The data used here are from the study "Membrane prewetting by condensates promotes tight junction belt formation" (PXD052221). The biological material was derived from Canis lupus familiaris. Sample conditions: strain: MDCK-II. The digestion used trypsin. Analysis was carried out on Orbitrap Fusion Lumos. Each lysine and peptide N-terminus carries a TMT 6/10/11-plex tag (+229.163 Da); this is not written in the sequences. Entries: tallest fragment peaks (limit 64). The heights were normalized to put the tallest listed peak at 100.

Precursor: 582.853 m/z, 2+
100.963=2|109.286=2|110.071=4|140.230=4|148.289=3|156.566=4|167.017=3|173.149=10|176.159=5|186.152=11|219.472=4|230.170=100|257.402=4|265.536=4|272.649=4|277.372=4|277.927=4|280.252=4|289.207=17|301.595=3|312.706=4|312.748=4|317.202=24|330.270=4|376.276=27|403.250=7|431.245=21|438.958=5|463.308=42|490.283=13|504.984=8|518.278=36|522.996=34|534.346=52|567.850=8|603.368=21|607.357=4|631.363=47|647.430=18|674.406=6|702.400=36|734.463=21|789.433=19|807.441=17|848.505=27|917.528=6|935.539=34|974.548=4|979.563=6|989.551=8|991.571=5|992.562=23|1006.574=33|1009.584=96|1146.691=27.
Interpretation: SNSLASK
Match confidence: secure, 99%
Next best: nothing close
Mods: only the fixed ones; Calculated mass: 1163.6916 Da; Bonds covered: 6 of 6; Stretches of unproven order: none
Marked peaks:
  230.170 cleaved tag
  534.346 y3+
  631.363 b4+
  463.308 y2+
  518.278 b3+
  702.400 b5+
  848.505 y6+
  376.276 y1+
  317.202 b1+
  431.245 b2+
  734.463 y5+
  603.368 a4+
  789.433 b6+
  647.430 y4+
  289.207 a1+
  490.283 a3+
  403.250 a2+
  674.406 a5+